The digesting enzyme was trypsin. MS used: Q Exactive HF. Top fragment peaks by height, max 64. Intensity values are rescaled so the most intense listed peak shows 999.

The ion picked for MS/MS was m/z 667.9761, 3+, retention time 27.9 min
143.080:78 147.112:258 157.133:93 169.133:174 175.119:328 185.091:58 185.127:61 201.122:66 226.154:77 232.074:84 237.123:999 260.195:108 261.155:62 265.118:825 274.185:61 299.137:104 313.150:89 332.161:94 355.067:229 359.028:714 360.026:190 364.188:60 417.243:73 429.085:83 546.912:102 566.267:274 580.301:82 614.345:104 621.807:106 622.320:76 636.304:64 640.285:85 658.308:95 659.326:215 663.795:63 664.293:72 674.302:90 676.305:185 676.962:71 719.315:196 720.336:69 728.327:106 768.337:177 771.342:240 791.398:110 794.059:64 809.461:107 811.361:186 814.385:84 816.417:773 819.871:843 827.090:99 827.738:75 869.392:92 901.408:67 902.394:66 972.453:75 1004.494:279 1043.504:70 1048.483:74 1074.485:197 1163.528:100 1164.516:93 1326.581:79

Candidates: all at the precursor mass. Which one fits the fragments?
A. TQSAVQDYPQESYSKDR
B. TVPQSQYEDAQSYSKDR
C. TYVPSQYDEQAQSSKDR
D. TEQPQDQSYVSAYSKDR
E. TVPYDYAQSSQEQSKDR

C - TYVPSQYDEQAQSSKDR.

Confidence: confident
Fragment matches:
237.123: a2
819.871: y14++
265.118: b2
175.119: y1
771.342: y13++
719.315: y12-NH3++
811.361: y14-NH3++
791.398: y7
546.912: y14+++
1163.528: y10
658.308: b6-H2O
869.392: y15++
313.150: internal PSQ
1326.581: y11
1048.483: y9
664.293: y11++ isotope
663.795: y11++
364.188: b3